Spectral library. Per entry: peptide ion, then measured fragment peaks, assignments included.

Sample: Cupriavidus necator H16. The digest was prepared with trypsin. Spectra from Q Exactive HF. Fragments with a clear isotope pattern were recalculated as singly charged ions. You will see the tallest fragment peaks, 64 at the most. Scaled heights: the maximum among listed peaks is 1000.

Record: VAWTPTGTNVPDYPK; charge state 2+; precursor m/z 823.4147
<peaks>
129.103, 104 y1-H2O;
130.065, 165;
136.076, 99 imm Y;
138.646, 58;
143.118, 136 a2;
147.112, 65 y1;
159.077, 74 TG internal;
159.092, 1000 imm W;
171.113, 186 b2;
187.086, 73;
210.080, 142;
210.105, 213;
244.166, 200 y2;
288.136, 93;
357.193, 79 b3;
407.223, 96 y3;
458.235, 78 b4;
498.590, 64;
542.833, 61;
619.304, 256 y5;
900.839, 67;
990.476, 59 y9;
1188.590, 181 y11;
1289.617, 62 y12
</peaks>
Estimated confidence: almost certain

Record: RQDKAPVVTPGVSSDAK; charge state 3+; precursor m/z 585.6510
<peaks>
102.997, 56;
105.066, 144;
115.087, 184;
116.071, 63;
127.087, 70 PG-CO internal;
129.102, 274 y1-H2O;
130.086, 111 y1-NH3;
147.113, 225 y1;
155.082, 222 PG internal;
157.900, 74;
169.134, 725 PV-CO internal;
197.128, 436 PV internal;
211.032, 254;
216.098, 125;
218.149, 352 y2;
240.245, 60;
251.637, 60;
254.148, 89 PGV internal;
256.403, 61;
298.174, 62 VTP internal;
353.921, 58;
380.697, 101 y8++;
384.226, 94;
400.193, 209 b3;
507.238, 185 y5;
528.284, 81 b4;
543.238, 193 PGVSSD internal;
571.324, 78;
599.326, 244 b5;
663.330, 184 y7;
698.399, 107;
700.367, 112;
736.420, 66;
760.382, 1000 y8;
861.427, 310 y9;
960.483, 74 y10;
1366.040, 65
</peaks>
Estimated confidence: almost certain

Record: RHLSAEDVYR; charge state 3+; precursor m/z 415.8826
<peaks>
102.055, 411 imm E;
110.072, 240 imm H;
112.087, 221 imm R-NH3;
115.087, 45;
116.071, 68;
120.081, 401;
129.066, 46;
129.102, 852;
130.066, 79;
130.087, 272;
131.081, 217 SA-CO internal;
136.076, 645 imm Y;
139.098, 338;
147.113, 229;
147.588, 76 b2++;
155.082, 70;
157.109, 103 y1-H2O;
158.092, 121 y1-NH3;
159.077, 122 SA internal;
173.092, 145 AE-CO internal;
173.129, 389 LS-CO internal;
175.087, 102;
175.119, 583 y1;
180.089, 62;
187.108, 61;
199.108, 145;
201.087, 137 AE internal;
201.123, 65 LS internal;
206.094, 126;
211.144, 99;
212.160, 156;
216.135, 134;
218.150, 140;
226.119, 120;
235.108, 374;
238.641, 151 b4-H2O++;
244.130, 47;
245.076, 58 ED internal;
247.646, 102 b4++;
266.173, 122 a2;
277.141, 133 b2-NH3;
294.167, 1000 b2;
316.114, 52 AED internal;
321.156, 227 y2-NH3;
338.183, 372 y2;
348.165, 52;
379.257, 71 a3;
395.776, 52;
407.251, 160 b3;
428.291, 86;
437.251, 486 y3;
476.273, 91 b4-H2O;
494.283, 103 b4;
537.325, 125 a5;
552.277, 510 y4;
565.325, 86 b5;
663.306, 73 y5-H2O;
677.232, 48;
681.321, 213 y5;
752.356, 247 y6;
809.396, 83 b7;
839.389, 88 y7;
903.189, 48;
1074.304, 53
</peaks>
Estimated confidence: almost certain

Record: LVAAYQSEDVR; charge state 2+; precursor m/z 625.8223
<peaks>
110.072, 59;
110.363, 49;
110.534, 50;
115.087, 65 AA-CO internal;
129.103, 78;
136.076, 475 imm Y;
143.082, 45 AA internal;
143.118, 75 VA-CO internal;
166.766, 44;
171.114, 90 VA internal;
175.119, 185 y1;
176.692, 43;
181.098, 56;
185.165, 1000 a2;
186.265, 36;
207.114, 65;
210.889, 192;
210.913, 75;
213.160, 566 b2;
242.149, 51 VAA internal;
274.187, 706 y2;
275.274, 39;
278.088, 54;
284.197, 278 b3;
287.102, 52;
292.131, 64 YQ internal;
305.219, 62;
327.242, 47;
389.217, 52 y3;
428.447, 47;
468.454, 41;
565.094, 45;
605.291, 134 y5;
733.344, 154 y6;
896.409, 237 y7;
967.447, 122 y8;
1038.485, 451 y9;
1166.855, 51
</peaks>
Estimated confidence: almost certain

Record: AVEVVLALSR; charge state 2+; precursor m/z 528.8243
<peaks>
102.055, 73 imm E;
120.081, 114;
129.102, 112;
136.075, 75;
143.118, 1000 a2;
158.093, 54 y1-NH3;
171.113, 715 b2;
175.120, 163 y1;
183.113, 93 LS-H2O internal;
201.124, 155 LS internal;
210.349, 143;
210.374, 84;
211.856, 35;
229.119, 128 VE internal;
245.125, 50 y2-NH3;
254.151, 36;
262.151, 64 y2;
284.196, 62 VLA internal;
300.156, 274 b3;
305.268, 55;
310.176, 71;
333.188, 51;
358.206, 48 y3-NH3;
375.236, 93 y3;
399.223, 149 b4;
446.272, 222 y4;
559.359, 299 y5;
559.442, 42;
658.426, 407 y6;
755.135, 37;
757.490, 199 y7;
886.539, 267 y8;
887.531, 80
</peaks>
Estimated confidence: almost certain